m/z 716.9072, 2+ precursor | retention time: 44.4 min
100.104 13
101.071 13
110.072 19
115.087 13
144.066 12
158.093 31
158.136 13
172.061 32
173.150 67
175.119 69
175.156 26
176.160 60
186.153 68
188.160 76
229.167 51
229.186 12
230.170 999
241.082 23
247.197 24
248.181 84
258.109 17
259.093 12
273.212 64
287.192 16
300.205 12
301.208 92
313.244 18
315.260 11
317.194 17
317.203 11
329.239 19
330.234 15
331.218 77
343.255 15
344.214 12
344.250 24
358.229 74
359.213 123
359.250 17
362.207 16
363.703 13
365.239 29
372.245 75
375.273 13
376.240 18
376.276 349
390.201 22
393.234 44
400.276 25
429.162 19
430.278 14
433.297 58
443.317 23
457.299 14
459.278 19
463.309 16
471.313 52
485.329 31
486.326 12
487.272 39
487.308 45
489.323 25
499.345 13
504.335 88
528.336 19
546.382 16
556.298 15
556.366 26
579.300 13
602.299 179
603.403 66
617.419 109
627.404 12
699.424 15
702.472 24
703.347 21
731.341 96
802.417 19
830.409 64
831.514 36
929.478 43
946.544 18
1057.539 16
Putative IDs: {"(+229.16)-EQDEVVQK(+229.16)": "secure"}
Modifications: a TMT 6/10/11-plex tag on the N-terminus and a TMT 6/10/11-plex tag on K8
Explained intensity: 56%
Bond coverage: 7 of 7
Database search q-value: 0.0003
From protein: Uncharacterized protein (EMIHUDRAFT_364907, R1EY72)
Position in protein: 75-82
Neutral mass: 1431.800 Da
Residues whose order the peaks leave open: none
Peak annotations:
| m/z | ion |
|---|---|
| 230.170 | intact tag |
| 376.276 | y1 |
| 602.299 | b3 |
| 359.213 | b1 |
| 731.341 | b4 |
| 504.335 | y2 |
| 331.218 | a1 |
| 603.403 | y3 |
| 830.409 | b5 |
| 487.308 | y2-NH3 |
| 929.478 | b6 |
| 487.272 | b2 |
| 831.514 | y5 |
| 702.472 | y4 |
| 703.347 | a4 |
| 459.278 | a2 |
| 802.417 | a5 |
| 946.544 | y6 |
| 359.250 | y1-NH3 |
| 1057.539 | b7 |
| 101.071 | imm Q |
| 486.326 | y2-H2O |

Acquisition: The material is from Emiliania huxleyi. enzyme=trypsin. Instrument: Q Exactive HF (fragmentation by HCD).